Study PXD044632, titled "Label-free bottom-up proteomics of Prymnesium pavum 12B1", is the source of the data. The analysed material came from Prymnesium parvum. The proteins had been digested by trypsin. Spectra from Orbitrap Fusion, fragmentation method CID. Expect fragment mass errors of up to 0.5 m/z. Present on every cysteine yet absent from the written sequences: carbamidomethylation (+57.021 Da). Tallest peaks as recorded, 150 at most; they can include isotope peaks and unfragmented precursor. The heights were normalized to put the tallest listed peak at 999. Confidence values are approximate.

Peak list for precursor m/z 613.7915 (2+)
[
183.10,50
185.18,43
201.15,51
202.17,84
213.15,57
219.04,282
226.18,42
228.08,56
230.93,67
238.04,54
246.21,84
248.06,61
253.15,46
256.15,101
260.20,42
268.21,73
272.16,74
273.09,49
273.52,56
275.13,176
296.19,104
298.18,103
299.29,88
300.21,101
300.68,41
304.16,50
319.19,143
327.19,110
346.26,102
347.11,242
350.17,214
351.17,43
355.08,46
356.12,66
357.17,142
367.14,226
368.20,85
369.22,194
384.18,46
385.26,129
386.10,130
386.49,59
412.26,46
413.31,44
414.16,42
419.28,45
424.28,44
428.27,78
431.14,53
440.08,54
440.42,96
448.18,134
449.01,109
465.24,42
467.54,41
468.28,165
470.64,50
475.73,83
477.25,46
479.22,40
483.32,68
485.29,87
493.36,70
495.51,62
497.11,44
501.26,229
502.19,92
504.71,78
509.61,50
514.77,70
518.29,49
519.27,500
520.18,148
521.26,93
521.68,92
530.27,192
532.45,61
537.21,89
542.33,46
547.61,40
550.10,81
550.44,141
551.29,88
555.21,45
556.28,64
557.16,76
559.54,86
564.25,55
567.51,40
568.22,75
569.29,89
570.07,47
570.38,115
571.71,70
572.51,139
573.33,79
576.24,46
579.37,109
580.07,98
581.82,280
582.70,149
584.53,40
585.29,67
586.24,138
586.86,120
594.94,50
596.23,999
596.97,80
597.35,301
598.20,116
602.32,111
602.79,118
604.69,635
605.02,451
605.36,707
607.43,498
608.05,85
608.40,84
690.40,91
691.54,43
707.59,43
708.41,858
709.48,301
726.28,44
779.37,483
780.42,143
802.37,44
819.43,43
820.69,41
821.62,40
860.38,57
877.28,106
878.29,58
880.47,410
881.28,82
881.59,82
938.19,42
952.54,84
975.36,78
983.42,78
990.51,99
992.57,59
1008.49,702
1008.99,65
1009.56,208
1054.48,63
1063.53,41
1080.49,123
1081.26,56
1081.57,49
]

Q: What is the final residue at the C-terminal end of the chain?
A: Lysine [K].

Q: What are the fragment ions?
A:
  275.13 y3 +GAK
  346.26 y4 +A
  493.36 y5 +F
  550.44 y6 +G
  607.43 y7 +G
  708.41 y8 +T
  779.37 y9 +A
  880.47 y10 +T
  1008.49 y11 +Q
  219.04 b2 +AM(ox)
  347.11 b3 +Q
  448.18 b4 +T
  519.27 b5 +A
  952.54 b10
  1080.49 b12 +GA
  690.40 y8-H2O
  990.51 y11-H2O
  431.14 b4-NH3
  501.26 b5-H2O
  602.32 b6-H2O
  1063.53 b12-NH3
  319.19 a3
  604.69 precursor-H2O(2+)
  520.18 b5 iso1
  691.54 y8-H2O iso1
  709.48 y8 iso1
  780.42 y9 iso1
  881.28 y10 iso1

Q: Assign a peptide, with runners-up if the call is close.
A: AM(ox)QTATGGFAGAK (prob. 0.99)

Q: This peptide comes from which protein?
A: Uncharacterized protein (AB1Y20_000979, A0AB34KA42), residues 129 to 141.

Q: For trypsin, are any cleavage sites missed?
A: No.

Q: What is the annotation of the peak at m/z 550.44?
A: The peak at m/z 550.44 is assigned to y6, which represents the last 6 residues (GFAGAK), charge 1+.